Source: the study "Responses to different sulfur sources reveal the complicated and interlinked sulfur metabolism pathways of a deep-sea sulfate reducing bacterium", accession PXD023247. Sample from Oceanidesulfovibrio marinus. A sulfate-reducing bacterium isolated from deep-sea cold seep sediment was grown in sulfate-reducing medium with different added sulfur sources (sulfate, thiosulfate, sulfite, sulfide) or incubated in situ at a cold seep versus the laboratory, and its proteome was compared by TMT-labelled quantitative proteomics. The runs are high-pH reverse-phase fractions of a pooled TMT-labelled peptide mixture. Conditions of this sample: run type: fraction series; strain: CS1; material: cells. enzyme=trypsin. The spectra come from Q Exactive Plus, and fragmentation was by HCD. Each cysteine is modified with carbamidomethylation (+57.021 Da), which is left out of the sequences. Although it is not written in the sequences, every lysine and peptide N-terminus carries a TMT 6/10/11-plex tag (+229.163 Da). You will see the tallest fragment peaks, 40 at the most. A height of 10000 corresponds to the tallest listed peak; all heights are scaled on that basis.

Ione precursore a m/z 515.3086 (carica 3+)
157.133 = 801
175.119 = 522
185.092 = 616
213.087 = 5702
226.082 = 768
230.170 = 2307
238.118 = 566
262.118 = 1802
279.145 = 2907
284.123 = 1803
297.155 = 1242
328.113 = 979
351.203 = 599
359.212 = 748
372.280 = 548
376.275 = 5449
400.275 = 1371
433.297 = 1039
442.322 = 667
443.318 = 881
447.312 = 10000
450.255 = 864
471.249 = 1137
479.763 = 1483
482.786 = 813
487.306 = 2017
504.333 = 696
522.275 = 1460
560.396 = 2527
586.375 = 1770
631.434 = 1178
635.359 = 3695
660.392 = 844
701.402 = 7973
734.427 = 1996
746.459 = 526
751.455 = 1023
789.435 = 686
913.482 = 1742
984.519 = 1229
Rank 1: GISVDPDALAK - confident, 99%
Modified residues: only the fixed ones
Elemental formula: C63[13C]8H120N14[15N]2O21
Precursor error: +1.1 ppm
Bonds covered: 9 of 10
Marked peaks:
185.092 → internal-DP-28
213.087 → internal-DP
230.170 → tag ion
284.123 → internal-PDA
328.113 → internal-DPD
372.280 → a2
376.275 → y1
400.275 → b2
447.312 → y2
487.306 → b3
560.396 → y3
586.375 → b4
631.434 → y4
701.402 → b5
746.459 → y5
913.482 → b7
984.519 → b8